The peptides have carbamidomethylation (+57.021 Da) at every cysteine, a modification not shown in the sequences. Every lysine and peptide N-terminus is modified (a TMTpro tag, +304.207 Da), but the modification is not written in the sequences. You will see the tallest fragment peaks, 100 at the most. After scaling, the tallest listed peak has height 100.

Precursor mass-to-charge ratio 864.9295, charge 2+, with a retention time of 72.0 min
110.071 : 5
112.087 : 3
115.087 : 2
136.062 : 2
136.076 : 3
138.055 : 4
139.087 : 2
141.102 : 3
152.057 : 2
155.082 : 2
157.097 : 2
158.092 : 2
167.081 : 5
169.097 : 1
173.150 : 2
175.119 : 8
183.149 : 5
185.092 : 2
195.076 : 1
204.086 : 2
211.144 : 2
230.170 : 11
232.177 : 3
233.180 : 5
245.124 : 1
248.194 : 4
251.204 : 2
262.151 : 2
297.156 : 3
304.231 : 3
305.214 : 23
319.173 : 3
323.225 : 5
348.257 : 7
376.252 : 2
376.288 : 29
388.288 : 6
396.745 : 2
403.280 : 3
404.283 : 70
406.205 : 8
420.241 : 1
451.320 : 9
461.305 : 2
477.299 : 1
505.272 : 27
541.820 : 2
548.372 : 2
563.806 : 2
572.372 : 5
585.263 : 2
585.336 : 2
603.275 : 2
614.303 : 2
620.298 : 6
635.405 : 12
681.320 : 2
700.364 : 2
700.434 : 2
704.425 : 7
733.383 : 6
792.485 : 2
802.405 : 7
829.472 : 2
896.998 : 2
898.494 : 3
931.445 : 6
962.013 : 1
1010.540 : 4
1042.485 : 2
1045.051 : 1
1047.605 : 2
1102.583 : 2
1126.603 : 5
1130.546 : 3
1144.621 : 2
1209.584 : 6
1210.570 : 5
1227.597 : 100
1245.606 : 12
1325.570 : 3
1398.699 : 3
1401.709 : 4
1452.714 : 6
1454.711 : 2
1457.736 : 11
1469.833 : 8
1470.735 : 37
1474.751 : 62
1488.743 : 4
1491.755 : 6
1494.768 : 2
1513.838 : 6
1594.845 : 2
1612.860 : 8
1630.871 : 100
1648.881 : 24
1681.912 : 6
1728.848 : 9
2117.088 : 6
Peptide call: VPAQES[Phospho]LDVSGSR
Estimated confidence: 99%
PTMs: phosphorylation on S6
Molecular formula: C63[13C]7H119N18[15N]2O28P
Calculated monoisotopic mass: 1727.8416 Da
Intensity explained: 42%
Bond coverage: 11 of 12
Source protein: Cyclin-dependent kinase inhibitor 1B (Cdkn1b, A0ABK0LCD0)
Taxon: Rattus norvegicus
What each peak is: 1227.597 -> y12-H3PO4 | 404.283 -> b1 | 376.288 -> a1 | 505.272 -> y5 | 305.214 -> tag ion | 1728.848 -> precursor | 406.205 -> y4 | 175.119 -> y1 | 802.405 -> y8-H3PO4 | 733.383 -> y7 | 931.445 -> y9-H3PO4 | 620.298 -> y6 | 1126.603 -> b8-H3PO4 | 572.372 -> b3 | 1130.546 -> y11-H3PO4 | 1325.570 -> y12 | 319.173 -> y3 | 297.156 -> int. PAQ | 112.087 -> R-NH3 immonium | 898.494 -> b6-H3PO4 | 614.303 -> y12-H3PO4^2+ | 603.275 -> y6-NH3 | 700.434 -> b4 | 158.092 -> y1-NH3 | 829.472 -> b5 | 262.151 -> y2 | 245.124 -> y2-NH3

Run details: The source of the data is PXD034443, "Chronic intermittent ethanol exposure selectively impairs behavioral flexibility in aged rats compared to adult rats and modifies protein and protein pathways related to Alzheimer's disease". The sample originates from Rattus norvegicus. The proteins underwent trypsin digestion. Which instrument? Q Exactive HF.